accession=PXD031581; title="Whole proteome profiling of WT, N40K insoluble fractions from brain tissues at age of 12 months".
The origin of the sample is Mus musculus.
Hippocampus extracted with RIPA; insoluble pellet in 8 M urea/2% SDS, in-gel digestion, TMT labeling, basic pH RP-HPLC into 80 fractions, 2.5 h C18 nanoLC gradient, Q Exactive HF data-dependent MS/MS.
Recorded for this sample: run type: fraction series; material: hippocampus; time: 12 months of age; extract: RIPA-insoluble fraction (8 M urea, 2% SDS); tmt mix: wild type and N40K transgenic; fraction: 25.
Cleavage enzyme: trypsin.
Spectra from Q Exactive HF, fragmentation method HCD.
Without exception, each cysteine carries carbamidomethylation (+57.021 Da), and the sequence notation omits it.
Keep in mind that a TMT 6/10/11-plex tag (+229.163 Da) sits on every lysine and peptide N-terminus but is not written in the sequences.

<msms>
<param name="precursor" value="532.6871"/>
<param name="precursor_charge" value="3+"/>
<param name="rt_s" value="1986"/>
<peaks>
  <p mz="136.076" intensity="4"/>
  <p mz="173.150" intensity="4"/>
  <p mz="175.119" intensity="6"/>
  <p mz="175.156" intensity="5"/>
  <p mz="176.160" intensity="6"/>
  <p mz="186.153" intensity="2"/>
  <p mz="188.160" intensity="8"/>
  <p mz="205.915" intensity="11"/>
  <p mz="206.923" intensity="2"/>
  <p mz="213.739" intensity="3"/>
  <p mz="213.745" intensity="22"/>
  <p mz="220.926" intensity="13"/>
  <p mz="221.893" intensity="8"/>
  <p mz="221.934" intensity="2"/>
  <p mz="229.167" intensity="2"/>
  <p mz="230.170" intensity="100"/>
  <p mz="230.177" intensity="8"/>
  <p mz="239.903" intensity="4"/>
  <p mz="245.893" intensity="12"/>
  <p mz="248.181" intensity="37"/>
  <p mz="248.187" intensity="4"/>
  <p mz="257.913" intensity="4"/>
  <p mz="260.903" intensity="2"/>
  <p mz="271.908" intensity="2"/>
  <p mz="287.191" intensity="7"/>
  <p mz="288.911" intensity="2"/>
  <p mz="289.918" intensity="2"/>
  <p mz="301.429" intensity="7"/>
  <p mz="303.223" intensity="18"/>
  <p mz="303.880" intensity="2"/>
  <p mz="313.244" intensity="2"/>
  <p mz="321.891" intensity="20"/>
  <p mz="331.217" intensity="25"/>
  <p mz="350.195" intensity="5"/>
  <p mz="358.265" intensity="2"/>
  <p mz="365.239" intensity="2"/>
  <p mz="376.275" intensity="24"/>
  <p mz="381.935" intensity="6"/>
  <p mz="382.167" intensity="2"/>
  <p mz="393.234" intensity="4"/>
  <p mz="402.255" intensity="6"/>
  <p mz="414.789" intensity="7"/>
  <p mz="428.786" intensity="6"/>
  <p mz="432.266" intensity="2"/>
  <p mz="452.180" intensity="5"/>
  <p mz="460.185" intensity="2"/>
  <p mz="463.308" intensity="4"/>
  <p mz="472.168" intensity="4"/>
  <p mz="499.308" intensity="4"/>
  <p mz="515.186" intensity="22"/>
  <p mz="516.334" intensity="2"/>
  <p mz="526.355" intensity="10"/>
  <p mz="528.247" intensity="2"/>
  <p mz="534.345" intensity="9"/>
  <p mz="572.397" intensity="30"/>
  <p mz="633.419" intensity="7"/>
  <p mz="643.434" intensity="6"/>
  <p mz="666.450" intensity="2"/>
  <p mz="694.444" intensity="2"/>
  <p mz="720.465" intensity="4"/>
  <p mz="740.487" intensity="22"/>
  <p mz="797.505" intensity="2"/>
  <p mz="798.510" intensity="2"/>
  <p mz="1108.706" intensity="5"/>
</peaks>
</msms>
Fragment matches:
y1 +K 376.28
y3 +PV 572.40
y4 +A 643.43
y5 +P 740.49
y8^2 +PAK 633.42
b1 +T 331.22
b3 +PA 499.31
b4^2 +K 428.79
y1-H2O 358.27
a1 303.22
PAK internal 526.36
PAKPA internal 694.44
cleaved tag 230.17
Best hit: TPAKPAPVK (very high, 99%)
Formula: C66[13C]12H133N14[15N]3O17
Mass error: +1.0 ppm
Intensity explained: 45%
Organism: Mus musculus
Observed mass: 1595.039 Da
Residues the ladder does not order: P2-A3, P7-V8